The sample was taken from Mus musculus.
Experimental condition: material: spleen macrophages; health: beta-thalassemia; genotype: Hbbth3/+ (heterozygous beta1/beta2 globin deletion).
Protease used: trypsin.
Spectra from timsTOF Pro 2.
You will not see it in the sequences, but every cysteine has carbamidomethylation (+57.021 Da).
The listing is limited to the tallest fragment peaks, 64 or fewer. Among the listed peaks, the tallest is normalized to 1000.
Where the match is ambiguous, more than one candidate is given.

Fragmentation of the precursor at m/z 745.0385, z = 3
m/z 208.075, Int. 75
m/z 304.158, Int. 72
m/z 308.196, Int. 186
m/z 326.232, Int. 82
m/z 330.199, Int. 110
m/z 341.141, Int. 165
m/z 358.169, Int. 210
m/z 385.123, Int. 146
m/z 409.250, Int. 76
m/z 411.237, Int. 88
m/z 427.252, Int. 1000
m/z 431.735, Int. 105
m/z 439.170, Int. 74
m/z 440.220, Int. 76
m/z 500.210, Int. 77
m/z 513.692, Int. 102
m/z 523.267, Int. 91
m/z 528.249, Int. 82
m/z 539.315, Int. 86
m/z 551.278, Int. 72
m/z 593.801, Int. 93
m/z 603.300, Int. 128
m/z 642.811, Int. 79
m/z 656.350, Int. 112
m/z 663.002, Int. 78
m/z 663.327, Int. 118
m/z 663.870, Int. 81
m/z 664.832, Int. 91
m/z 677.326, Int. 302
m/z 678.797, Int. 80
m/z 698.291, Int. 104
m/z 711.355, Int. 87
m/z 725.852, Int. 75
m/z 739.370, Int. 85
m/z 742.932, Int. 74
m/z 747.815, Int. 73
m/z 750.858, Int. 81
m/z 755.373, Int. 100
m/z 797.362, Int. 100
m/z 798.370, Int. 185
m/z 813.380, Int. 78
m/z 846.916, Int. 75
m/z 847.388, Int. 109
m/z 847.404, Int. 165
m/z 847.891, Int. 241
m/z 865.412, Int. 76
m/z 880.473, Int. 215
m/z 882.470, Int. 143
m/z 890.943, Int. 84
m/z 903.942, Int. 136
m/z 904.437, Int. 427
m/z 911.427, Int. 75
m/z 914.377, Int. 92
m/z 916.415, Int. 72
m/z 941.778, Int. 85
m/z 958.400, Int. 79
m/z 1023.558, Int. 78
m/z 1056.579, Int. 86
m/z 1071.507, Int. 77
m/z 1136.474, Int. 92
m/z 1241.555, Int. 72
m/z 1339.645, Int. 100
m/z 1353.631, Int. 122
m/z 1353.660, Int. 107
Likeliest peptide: SHCIAEVEKDAIPENLPPLT
P(correct): 90%
Modifications: only the fixed ones
Explained intensity: 36%
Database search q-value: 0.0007
Neutral mass: 2232.094 Da
Cleavage: one end was not made by the enzyme
Residues the ladder does not order: S1-C3, I4-E6, E8-I12, E14-N15, P18-T20
Ion assignments: 330.199 [y3]; 427.252 [y4]; 880.473 [y8]; 385.123 [b3]; 698.291 [b6]; 797.362 [b7]; 1353.660 [b12]; 677.326 [b12^2]; 725.852 [b13^2]; 847.404 [b15^2]; 903.942 [b16^2]; 409.250 [y4-H2O]; 739.370 [parent-NH3^3]; 308.196 [internal LPP]; 551.278 [internal PENLP]